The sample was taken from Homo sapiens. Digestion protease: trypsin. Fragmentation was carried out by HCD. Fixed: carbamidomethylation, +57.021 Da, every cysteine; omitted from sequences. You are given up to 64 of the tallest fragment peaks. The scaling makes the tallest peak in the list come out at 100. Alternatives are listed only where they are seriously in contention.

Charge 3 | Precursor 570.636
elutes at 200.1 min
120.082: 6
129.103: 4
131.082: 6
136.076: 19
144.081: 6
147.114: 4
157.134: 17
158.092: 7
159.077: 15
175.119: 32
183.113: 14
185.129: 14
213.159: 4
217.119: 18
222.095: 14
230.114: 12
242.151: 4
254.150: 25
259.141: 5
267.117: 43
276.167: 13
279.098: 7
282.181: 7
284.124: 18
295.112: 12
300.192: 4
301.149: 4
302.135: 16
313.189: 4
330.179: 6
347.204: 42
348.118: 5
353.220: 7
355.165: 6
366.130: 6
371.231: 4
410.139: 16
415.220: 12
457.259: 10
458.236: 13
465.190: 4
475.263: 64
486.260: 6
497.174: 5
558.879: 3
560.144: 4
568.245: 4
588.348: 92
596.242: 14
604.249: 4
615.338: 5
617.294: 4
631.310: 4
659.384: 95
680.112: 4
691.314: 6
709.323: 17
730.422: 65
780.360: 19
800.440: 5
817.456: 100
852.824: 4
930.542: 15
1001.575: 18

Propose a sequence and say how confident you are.
1. MYDSVLALSAALQATR (confidence 99%)

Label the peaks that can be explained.
y1 at 175.119 | y2 at 276.167 | y3 at 347.204 | y4 at 475.263 | y5 at 588.348 | y6 at 659.384 | y7 at 730.422 | y8 at 817.456 | y9 at 930.542 | y10 at 1001.575 | b2 at 295.112 | b3 at 410.139 | b4 at 497.174 | b5 at 596.242 | b6 at 709.323 | b7 at 780.360 | y1-17 at 158.092 | y2-17 at 259.141 | y3-17 at 330.179 | y4-17 at 458.236 | b6-18 at 691.314 | a2 at 267.117 | a5 at 568.245 | internal SA-28 at 131.082 | internal LA-28 at 157.134 | internal SA at 159.077 | internal LA at 185.129 | internal VL at 213.159 | internal SAA at 230.114 | internal LQ at 242.151 | internal YD at 279.098 | internal SVL-18 at 282.181 | internal DSV-18 at 284.124 | internal SVL at 300.192 | internal QAT at 301.149 | internal DSV at 302.135 | internal ALQ at 313.189 | internal YDS-18 at 348.118 | internal YDS at 366.130 | internal SVLA at 371.231 | internal DSVL at 415.220 | Y immonium at 136.076

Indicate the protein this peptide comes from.
Claudin-7 (CLDN7, O95471), residues 66 to 81.

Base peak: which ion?
m/z 817.456 is labelled y8, which refers to the last 8 residues (SAALQATR), charge 1+.

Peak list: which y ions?
y1, y2, y3, y4, y5, y6, y7, y8, y9 and y10.

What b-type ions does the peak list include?
b2, b3, b4, b5, b6 and b7.